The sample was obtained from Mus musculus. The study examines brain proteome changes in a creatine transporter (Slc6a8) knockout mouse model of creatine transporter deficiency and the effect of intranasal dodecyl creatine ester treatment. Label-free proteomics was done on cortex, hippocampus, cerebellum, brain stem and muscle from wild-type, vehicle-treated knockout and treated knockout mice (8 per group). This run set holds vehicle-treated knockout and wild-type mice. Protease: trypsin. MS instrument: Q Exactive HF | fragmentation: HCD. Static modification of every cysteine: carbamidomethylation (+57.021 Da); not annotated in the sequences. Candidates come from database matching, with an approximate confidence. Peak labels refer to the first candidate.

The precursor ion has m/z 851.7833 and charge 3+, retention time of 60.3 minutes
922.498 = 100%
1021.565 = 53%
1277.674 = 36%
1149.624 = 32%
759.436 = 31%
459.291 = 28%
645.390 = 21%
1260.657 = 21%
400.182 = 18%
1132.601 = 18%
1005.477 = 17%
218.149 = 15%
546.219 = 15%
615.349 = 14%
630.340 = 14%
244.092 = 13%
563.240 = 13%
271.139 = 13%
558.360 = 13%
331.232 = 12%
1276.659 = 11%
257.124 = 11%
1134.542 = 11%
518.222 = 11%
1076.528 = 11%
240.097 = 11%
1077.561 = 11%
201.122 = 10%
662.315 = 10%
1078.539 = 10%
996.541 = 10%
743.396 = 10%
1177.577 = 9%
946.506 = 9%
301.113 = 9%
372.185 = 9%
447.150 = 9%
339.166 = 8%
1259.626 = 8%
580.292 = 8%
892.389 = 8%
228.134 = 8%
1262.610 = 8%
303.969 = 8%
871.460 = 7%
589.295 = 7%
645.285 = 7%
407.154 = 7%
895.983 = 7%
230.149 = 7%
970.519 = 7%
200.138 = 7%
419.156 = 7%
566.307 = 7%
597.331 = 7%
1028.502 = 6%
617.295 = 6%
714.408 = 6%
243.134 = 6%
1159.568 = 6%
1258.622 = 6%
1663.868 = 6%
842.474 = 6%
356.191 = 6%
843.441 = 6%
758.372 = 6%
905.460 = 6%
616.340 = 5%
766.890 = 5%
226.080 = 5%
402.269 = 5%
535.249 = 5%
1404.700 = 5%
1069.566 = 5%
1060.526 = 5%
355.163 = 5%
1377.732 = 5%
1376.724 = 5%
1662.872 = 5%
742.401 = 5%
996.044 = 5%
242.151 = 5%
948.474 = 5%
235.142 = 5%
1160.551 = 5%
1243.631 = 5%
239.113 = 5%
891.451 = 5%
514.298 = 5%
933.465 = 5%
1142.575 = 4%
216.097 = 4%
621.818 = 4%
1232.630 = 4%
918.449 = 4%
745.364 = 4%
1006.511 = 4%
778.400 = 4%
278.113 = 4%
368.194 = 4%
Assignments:
922.498,y9+
1021.565,y10+
1277.674,y12+
1149.624,y11+
759.436,y8+
459.291,y5+
645.390,y7+
1260.657,y12-NH3+
400.182,b4+
1132.601,y11-NH3+
218.149,y2+
546.219,b5-NH3+
630.340,y12-H2O++
244.092,int(NE)
563.240,b5+
271.139,b3+
558.360,y6+
331.232,y3+
1276.659,b12+
257.124,int(QQ)
1076.528,b10+
1077.561,y20++
201.122,y2-NH3+
662.315,b6+
996.541,y19++ 13C
1177.577,b11+
946.506,y18++
301.113,int(GNE)
372.185,a4+
1259.626,b12-NH3+
580.292,b11-H2O++
228.134,int(VQ)
589.295,b11++
645.285,b6-NH3+
407.154,int(NEY)
895.983,y17++
230.149,y5++
200.138,y2-H2O+
566.307,y11-H2O++
1159.568,b11-H2O+
1258.622,b12-H2O+
1663.868,y16+ 13C
356.191,int(VQQ)
758.372,b14-NH3++
905.460,y9-NH3+
766.890,b14++
226.080,int(NE-H2O)
402.269,y4+
535.249,a5+
1404.700,b13+
1377.732,y13+ 13C
1376.724,y13+
1662.872,y16+
742.401,y8-NH3+
996.044,y19++
948.474,b9+
1160.551,b11-NH3+
891.451,b8+
216.097,int(NE-CO)
278.113,int(YN)
Leading candidate: VGNEYVTKGQTVQQVYNSVGALAK
Reliability: 0.99
Modifications: none
Elemental formula: C112H181N31O37
Calculated mass: 2552.3235 Da
Precursor mass error: +1.8 ppm
Matched intensity: 74%
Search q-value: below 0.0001
Precursor neutral mass: 2552.328 Da